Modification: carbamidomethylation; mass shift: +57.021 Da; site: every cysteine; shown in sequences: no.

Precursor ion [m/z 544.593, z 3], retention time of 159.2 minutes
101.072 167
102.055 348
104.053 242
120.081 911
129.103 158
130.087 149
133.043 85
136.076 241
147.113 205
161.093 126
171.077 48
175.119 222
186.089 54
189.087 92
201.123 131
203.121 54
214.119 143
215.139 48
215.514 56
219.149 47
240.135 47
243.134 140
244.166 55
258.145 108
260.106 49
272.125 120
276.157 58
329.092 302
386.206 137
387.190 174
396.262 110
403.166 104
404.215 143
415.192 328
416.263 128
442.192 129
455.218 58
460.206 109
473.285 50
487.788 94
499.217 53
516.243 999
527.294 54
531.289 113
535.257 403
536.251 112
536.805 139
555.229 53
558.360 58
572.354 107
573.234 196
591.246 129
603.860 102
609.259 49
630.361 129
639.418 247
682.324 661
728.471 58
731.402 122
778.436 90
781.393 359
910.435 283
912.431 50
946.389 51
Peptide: TSTSTMIEVFMQEK (confidence 99%)
Molecular formula: C69H114N16O25S2
Calculated monoisotopic mass: 1630.7582 Da
Intensity explained: 51%
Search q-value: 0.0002
Protein: Ubiquitin associated protein 2 like (UBAP2L, H9L3J8)
Residues: 451-464
Protein's organism: Gallus gallus
Peptide ends: one end was not made by the enzyme
Order not fixed by the main ion series: T1-S2, T3-M6
Peak identities: immonium F at 120.081 | y5 at 682.324 | y4 at 535.257 | y6 at 781.393 | immonium E at 102.055 | y7 at 910.435 | immonium M at 104.053 | y1 at 147.113 | y3-NH3 at 387.190 | immonium Q at 101.072 | y1-H2O at 129.103 | y1-NH3 at 130.087 | y3 at 404.215 | int IE at 243.134 | y3-H2O at 386.206 | b6-H2O at 591.246 | a2 at 161.093 | b3-H2O at 272.125 | b5-H2O at 460.206 | y2-H2O at 258.145 | b2 at 189.087 | y2 at 276.157 | b6 at 609.259 | int MQ at 260.106 | int IE-CO at 215.139 | b2-H2O at 171.077

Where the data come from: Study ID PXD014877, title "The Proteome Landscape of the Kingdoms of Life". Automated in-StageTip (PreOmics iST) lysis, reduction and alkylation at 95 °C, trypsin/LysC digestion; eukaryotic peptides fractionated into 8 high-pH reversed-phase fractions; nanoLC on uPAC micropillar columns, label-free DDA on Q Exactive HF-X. The digestion used trypsin. The spectra were recorded with HCD fragmentation.